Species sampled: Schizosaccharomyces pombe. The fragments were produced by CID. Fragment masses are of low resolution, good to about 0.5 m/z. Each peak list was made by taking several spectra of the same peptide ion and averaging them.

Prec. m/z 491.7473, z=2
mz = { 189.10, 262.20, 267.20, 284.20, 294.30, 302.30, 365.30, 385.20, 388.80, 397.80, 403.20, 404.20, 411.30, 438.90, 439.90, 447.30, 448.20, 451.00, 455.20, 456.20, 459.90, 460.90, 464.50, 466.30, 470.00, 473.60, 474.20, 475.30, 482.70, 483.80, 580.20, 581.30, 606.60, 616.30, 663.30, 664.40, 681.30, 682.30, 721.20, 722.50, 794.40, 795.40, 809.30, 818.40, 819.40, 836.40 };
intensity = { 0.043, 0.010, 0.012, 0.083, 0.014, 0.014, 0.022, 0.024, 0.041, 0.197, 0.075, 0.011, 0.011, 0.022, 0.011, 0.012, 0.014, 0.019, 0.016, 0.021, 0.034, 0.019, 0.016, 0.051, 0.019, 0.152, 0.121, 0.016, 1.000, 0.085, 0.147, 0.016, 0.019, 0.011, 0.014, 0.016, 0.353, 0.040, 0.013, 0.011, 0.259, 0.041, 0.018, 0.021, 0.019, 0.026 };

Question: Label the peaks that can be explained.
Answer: 365.30 -> y3, 466.30 -> y4, 580.20 -> y5, 681.30 -> y6, 794.40 -> y7, 397.80 -> y7 2+, 189.10 -> b2, 403.20 -> b4, 836.40 -> b8, 388.80 -> y7-H2O 2+, 284.20 -> b3-H2O, 385.20 -> b4-H2O, 818.40 -> b8-H2O, 482.70 -> parent-H2O 2+, 404.20 -> b4 13C, 581.30 -> y5 13C, 682.30 -> y6 13C, 795.40 -> y7 13C

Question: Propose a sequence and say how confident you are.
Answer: STITNTAM[Oxidation]K
Conf.: firm